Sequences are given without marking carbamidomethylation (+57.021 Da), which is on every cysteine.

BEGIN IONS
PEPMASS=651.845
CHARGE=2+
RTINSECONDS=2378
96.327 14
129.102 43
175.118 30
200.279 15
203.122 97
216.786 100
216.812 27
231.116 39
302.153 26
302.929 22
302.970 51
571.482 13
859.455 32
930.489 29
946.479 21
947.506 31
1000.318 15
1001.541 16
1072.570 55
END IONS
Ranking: {"MVAAANEIAKER": "fairly confident"}
Modified residues: none; Elemental formula: C54H95N17O18S; Theoretical neutral mass: 1301.6762 Da; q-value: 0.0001; Observed mass: 1301.675 Da; Stretches of unproven order: M1-V2, N6-E11
Assigned peaks: 175.118 is y1, 203.122 is a2, 231.116 is b2, 302.153 is b3, 859.455 is y7, 930.489 is y8, 1001.541 is y9, 1072.570 is y10

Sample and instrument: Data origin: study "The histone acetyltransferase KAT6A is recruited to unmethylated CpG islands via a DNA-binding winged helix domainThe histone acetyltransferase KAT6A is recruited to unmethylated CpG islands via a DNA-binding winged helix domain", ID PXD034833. Organism(s): Homo sapiens. Affinity purification–mass spectrometry to identify interaction partners of the histone acetyltransferase KAT6A. FLAG-HA-tagged wild-type KAT6A, a winged helix WH1 KQ-AA DNA-binding mutant and a FLAG-HA-GFP control were stably expressed in HEK293 cells and immunoprecipitated, in biological triplicates. Sample conditions: strain: HEK293; material: cells; extract: FLAG immunoprecipitation. The sample was digested using trypsin. Which instrument and fragmentation? Q Exactive HF and HCD.